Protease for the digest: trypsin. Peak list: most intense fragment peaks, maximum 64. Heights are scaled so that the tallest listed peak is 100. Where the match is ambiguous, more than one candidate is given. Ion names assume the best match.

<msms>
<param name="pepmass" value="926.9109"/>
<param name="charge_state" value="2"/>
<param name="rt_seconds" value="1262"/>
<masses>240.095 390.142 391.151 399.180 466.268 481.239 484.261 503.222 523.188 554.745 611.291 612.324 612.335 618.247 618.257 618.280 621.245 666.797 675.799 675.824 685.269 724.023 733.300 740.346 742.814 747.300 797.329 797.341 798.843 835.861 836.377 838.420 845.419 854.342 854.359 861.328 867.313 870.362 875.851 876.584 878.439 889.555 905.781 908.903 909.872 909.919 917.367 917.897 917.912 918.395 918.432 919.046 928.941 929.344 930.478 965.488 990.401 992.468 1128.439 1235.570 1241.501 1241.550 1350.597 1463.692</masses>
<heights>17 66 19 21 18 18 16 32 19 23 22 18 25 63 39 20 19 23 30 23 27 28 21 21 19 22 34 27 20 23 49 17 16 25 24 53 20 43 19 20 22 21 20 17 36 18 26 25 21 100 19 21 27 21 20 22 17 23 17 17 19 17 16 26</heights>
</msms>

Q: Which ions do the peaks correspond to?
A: precursor-NH3++ (918.395); y2 (390.142); y6 (861.328); y13++ (870.362); y4 (618.257); y12-NH3++ (797.329); y3 (503.222); b11++ (675.799); y10++ (685.269); b12 (1463.692); b5 (612.335); precursor-H2O++ (917.897); b11-H2O++ (666.797); b8 (992.468); y5 (747.300); y11-NH3++ (733.300); b10++ (618.280); y9++ (621.245); y9 (1241.501); b4-H2O (466.268); y7 (990.401); b10 (1235.570); b7-H2O (845.419); b11 (1350.597)

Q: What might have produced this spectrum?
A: IEQLQNHENEDIY(ph)K, probability 0.99

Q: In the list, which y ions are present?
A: y2, y3, y4, y5, y6, y7, y9, y10 and y13.